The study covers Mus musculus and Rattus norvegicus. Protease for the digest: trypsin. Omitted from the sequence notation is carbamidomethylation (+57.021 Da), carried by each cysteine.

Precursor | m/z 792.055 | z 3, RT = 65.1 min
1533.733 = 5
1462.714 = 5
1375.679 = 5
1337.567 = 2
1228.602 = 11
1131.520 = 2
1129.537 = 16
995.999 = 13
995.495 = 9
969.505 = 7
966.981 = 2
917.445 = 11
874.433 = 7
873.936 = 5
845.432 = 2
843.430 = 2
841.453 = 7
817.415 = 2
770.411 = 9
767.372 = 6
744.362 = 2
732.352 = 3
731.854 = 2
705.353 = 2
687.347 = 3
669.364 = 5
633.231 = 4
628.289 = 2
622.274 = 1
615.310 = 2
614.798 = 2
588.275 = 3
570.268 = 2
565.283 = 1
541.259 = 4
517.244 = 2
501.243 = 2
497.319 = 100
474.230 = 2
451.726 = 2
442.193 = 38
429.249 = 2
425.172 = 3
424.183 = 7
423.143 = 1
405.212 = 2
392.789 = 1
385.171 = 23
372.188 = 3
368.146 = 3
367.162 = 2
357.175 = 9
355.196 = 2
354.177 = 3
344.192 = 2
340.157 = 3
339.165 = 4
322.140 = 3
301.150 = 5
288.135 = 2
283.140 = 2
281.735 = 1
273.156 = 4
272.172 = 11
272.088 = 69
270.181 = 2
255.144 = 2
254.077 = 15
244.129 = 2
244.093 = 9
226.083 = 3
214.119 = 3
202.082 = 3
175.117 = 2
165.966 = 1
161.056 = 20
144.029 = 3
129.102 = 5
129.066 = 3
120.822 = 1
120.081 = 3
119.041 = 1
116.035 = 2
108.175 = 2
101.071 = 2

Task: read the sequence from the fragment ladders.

The precursor appears at m/z 792.055 with charge 3+; its neutral mass is 2373.143 Da.

Series: y; read from: C-terminus; start: water plus a proton (19.018):
y1 175.117: +156.099 = R
y2 272.172: +97.055 = P
y4 497.319: +225.147 = maybe K + P; order not shown
y6 669.364: +172.045 = maybe D + G; order not shown
y7 770.411: +101.047 = T
y8 841.453: +71.042 = A
y9 969.505: +128.052 = Q
y10 1129.537: +160.032 = C(+57.02)
y11 1228.602: +99.065 = V
y12 1375.679: +147.077 = F
y13 1462.714: +87.035 = S
y14 1533.733: +71.019 = A
Step from the last y ion to MH+: 840.42 = a gap, not read here

Here is the b series, read from the N-terminus and starting from a proton (1.007):
b1 144.029: +143.022 = D with the terminal +27.99
b2 272.088: +128.059 = Q
b3 385.171: +113.083 = L/I
b4 442.193: +57.022 = G
b5 541.259: +99.066 = V
b6 628.289: +87.030 = S

Given the precursor mass, the b ion at 628.289 and the y ion at 1533.733 break bonds that are 213.14 apart: maybe G + R; order not shown

Sequence with mass gaps: [+27.9949]-DQLGVS{213.14}ASFVCQAT{172.045}{225.147}PR. L = Leu or Ile.

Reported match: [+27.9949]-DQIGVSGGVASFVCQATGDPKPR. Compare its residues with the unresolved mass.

Gap 213.14 -> GGV (213.111)
Gap 172.045 -> GD (172.048)
Gap 225.147 -> PK (225.148)
Peptide mass: 2373.138 Da (calculated).

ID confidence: strong, 85%
Annotated peaks:
| m/z | ion |
|---|---|
| 101.071 | imm Q |
| 116.035 | a1 |
| 120.081 | imm F |
| 144.029 | b1 |
| 175.117 | y1 |
| 202.082 | int(SGG) |
| 214.119 | int(GGV) |
| 244.093 | a2 |
| 244.129 | int(GVS) |
| 254.077 | b2-H2O |
| 255.144 | y2-NH3 |
| 270.181 | int(IGV) |
| 272.088 | b2 |
| 272.172 | y2 |
| 283.140 | int(QAT-H2O) |
| 301.150 | int(QAT) |
| 357.175 | a3 |
| 367.162 | b3-H2O |
| 368.146 | b3-NH3 |
| 385.171 | b3 |
| 405.212 | int(VASF) |
| 424.183 | b4-H2O |
| 425.172 | b4-NH3 |
| 442.193 | b4 |
| 497.319 | y4 |
| 541.259 | b5 |
| 565.283 | y10(2+) |
| 614.798 | y11(2+) |
| 628.289 | b6 |
| 669.364 | y6 |
| 731.854 | y13(2+) |
| 732.352 | y13(2+) 13C |
| 767.372 | y14(2+) |
| 770.411 | y7 |
| 841.453 | y8 |
| 845.432 | y16(2+) |
| 873.936 | y17(2+) |
| 874.433 | y17(2+) 13C |
| 917.445 | y18(2+) |
| 966.981 | y19(2+) |
| 969.505 | y9 |
| 995.495 | y20(2+) |
| 995.999 | y20(2+) 13C |
| 1129.537 | y10 |
| 1228.602 | y11 |
| 1375.679 | y12 |
| 1462.714 | y13 |
| 1533.733 | y14 |